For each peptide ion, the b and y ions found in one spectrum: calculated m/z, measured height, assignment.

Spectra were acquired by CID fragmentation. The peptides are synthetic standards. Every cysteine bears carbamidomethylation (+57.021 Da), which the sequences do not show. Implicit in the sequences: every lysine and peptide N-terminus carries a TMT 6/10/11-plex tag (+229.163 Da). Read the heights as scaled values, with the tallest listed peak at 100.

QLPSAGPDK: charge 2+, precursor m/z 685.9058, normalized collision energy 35
```text
1013.583;23.0 (y8)
995.536;39.0 (b8)
900.499;100.0 (y7)
803.446;7.0 (y6)
783.456;7.0 (b6)
726.435;13.0 (b5)
716.414;7.0 (y5)
655.398;7.0 (b4)
645.377;21.0 (y4)
588.355;9.0 (y3)
568.366;2.0 (b3)
507.295;5.0 (y8++)
491.303;1.0 (y2)
471.313;72.0 (b2)
450.753;2.0 (y7++)
376.276;52.0 (y1)
358.229;58.0 (b1)
```

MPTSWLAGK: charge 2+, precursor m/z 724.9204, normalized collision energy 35
```text
1088.630;100.0 (y8)
1073.565;3.0 (b8)
1016.544;10.0 (b7)
991.577;4.0 (y7)
945.507;13.0 (b6)
890.530;9.0 (y6)
832.422;11.0 (b5)
803.498;13.0 (y5)
646.343;11.0 (b4)
617.418;23.0 (y4)
559.311;4.0 (b3)
544.819;4.0 (y8++)
504.334;31.0 (y3)
458.263;1.0 (b2)
433.297;22.0 (y2)
376.276;6.0 (y1)
361.211;41.0 (b1)
```

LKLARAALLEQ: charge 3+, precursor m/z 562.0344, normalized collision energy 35
```text
769.513;100.0 (b10++)
704.992;47.5 (b9++)
671.424;5.0 (y10++)
648.450;35.0 (b8++)
591.908;13.8 (b7++)
520.871;2.5 (b5++)
442.820;1.3 (b4++)
407.302;2.5 (b3++)
389.203;1.3 (y3)
350.760;2.5 (b2++)
343.254;1.3 (b1)
```

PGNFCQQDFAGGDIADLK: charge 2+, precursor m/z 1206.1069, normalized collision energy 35
```text
1922.854;59.0 (b16)
1913.927;4.0 (y15)
1807.827;8.0 (b15)
1766.858;7.0 (y14)
1736.790;9.0 (b14)
1623.706;48.0 (b13)
1606.827;10.0 (y13)
1508.679;5.0 (b12)
1478.769;2.0 (y12)
1451.657;7.0 (b11)
1394.636;21.0 (b10)
1350.710;12.0 (y11)
1323.599;19.0 (b9)
1235.683;65.0 (y10)
1176.531;100.0 (b8)
1088.615;19.0 (y9)
1061.504;15.0 (b7)
1017.578;28.0 (y8)
960.556;8.0 (y7)
957.467;1.0 (y15++)
933.445;12.0 (b6)
903.535;5.0 (y6)
805.386;9.0 (b5)
788.508;54.0 (y5)
675.859;3.0 (y11++)
675.424;10.0 (y4)
645.356;10.0 (b4)
618.345;2.0 (y10++)
604.387;13.0 (y3)
498.287;6.0 (b3)
489.360;77.0 (y2)
376.276;10.0 (y1)
```

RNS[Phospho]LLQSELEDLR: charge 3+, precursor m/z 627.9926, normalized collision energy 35
```text
1215.658;1.0 (y10)
1102.574;3.0 (y9)
989.490;6.0 (y8)
893.481;2.0 (b5)
861.431;11.0 (y7)
854.429;5.0 (b12++)
797.887;100.0 (b11++)
780.397;2.0 (b4)
774.399;3.0 (y6)
748.853;66.0 (y12++)
740.374;12.0 (b10++)
691.832;7.0 (y11++)
675.853;4.0 (b9++)
667.313;2.0 (b3)
645.357;3.0 (y5)
619.311;9.0 (b8++)
608.333;15.0 (y10++)
554.789;3.0 (b7++)
551.791;3.0 (y9++)
532.273;5.0 (y4)
511.273;18.0 (b6++)
500.314;1.0 (b2)
495.249;1.0 (y8++)
447.244;7.0 (b5++)
403.230;2.0 (y3)
386.271;2.0 (b1)
334.160;2.0 (b3++)
288.203;45.0 (y2)
250.661;1.0 (b2++)
```

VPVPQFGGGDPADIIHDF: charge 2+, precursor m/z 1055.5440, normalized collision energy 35
```text
1781.849;25.0 (y17)
1692.916;29.0 (b15)
1585.728;18.0 (y15)
1579.832;14.0 (b14)
1466.748;18.0 (b13)
1360.617;4.0 (y13)
1351.721;4.0 (b12)
1213.548;5.0 (y12)
1183.631;100.0 (b10)
1156.527;3.0 (y11)
1099.505;2.0 (y10)
1068.604;2.0 (b9)
1042.484;1.0 (y9)
1011.582;5.0 (b8)
973.004;35.0 (b17++)
954.561;3.0 (b7)
927.457;72.0 (y8)
915.491;21.0 (b16++)
897.540;9.0 (b6)
891.428;5.0 (y17++)
842.902;2.0 (y16++)
830.404;2.0 (y7)
793.368;11.0 (y15++)
759.367;5.0 (y6)
750.471;6.0 (b5)
744.841;1.0 (y14++)
644.340;8.0 (y5)
531.256;6.0 (y4)
525.360;25.0 (b3)
426.291;2.0 (b2)
418.172;17.0 (y3)
329.239;11.0 (b1)
```

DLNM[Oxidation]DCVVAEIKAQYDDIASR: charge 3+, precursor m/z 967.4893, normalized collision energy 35
```text
1363.675;14.3 (b20++)
1278.635;14.3 (y20++)
1228.098;100.0 (b17++)
1170.584;85.7 (b16++)
1038.485;28.6 (y9)
1034.041;71.4 (y16++)
1031.539;14.3 (b14++)
931.991;71.4 (b12++)
834.386;28.6 (b5)
754.917;42.8 (y11++)
561.299;71.4 (y5)
446.272;57.1 (y4)
```

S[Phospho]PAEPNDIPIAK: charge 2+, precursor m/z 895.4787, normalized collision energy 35
```text
1414.682;5.0 (b11)
1393.789;47.0 (y11)
1343.645;3.0 (b10)
1225.699;8.0 (y9)
1133.508;23.0 (b8)
1096.656;100.0 (y8)
1020.424;33.0 (b7)
999.604;1.0 (y7)
905.397;1.0 (b6)
885.561;3.0 (y6)
791.354;2.0 (b5)
770.534;61.0 (y5)
697.398;2.0 (y11++)
694.301;72.0 (b4)
657.450;59.0 (y4)
565.258;12.0 (b3)
560.397;1.0 (y3)
548.832;1.0 (y8++)
447.313;9.0 (y2)
397.169;31.0 (b1)
376.276;11.0 (y1)
```